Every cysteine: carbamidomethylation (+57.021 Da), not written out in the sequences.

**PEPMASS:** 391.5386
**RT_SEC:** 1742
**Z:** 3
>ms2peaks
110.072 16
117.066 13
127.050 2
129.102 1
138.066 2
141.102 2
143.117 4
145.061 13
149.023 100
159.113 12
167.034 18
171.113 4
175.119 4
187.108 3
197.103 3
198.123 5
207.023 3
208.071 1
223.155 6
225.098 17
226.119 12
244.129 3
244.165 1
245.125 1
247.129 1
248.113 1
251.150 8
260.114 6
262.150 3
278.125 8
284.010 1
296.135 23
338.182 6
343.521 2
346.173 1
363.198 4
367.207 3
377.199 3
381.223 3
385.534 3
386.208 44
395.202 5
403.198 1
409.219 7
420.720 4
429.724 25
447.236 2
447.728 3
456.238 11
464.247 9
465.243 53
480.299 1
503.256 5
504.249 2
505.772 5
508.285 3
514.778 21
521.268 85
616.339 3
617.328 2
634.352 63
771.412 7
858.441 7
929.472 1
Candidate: GSVASHLGTTSR (prob. 0.99)
PTMs: none
Molecular formula: C47H81N17O18
Theoretical neutral mass: 1171.5945 Da
Precursor mass error: -0.5 ppm
Backbone bonds with an ion: 10 of 11
Taxon: Homo sapiens
Precursor neutral mass: 1171.594 Da
Stretches of unproven order: G1-S2
What each peak is: imm(H) at 110.072, a2 at 117.066, b2-H2O at 127.050, int. VA-CO at 143.117, b2 at 145.061, int. SV-CO at 159.113, int. VA at 171.113, y1 at 175.119, int. SV at 187.108, int. SH-CO at 197.103, int. HL-CO at 223.155, int. SH at 225.098, b3-H2O at 226.119, b3 at 244.129, y2-NH3 at 245.125, int. HL at 251.150, y2 at 262.150, int. ASH-H2O at 278.125, int. ASH at 296.135, int. SHL at 338.182, y10^3 at 343.521, y3-NH3 at 346.173, y3 at 363.198, y7-H2O^2 at 377.199, precursor-H2O^3 at 385.534, y7^2 at 386.208, int. VASH at 395.202, int. ASHL at 409.219, y8-H2O^2 at 420.720, y8^2 at 429.724, y4 at 464.247, y9^2 at 465.243, y5-H2O at 503.256, y10-H2O^2 at 505.772, y10^2 at 514.778, y5 at 521.268, y6-H2O at 616.339, y6-NH3 at 617.328, y6 at 634.352, y7 at 771.412, y8 at 858.441, y9 at 929.472

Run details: The sample comes from Homo sapiens. Acquired with HCD fragmentation.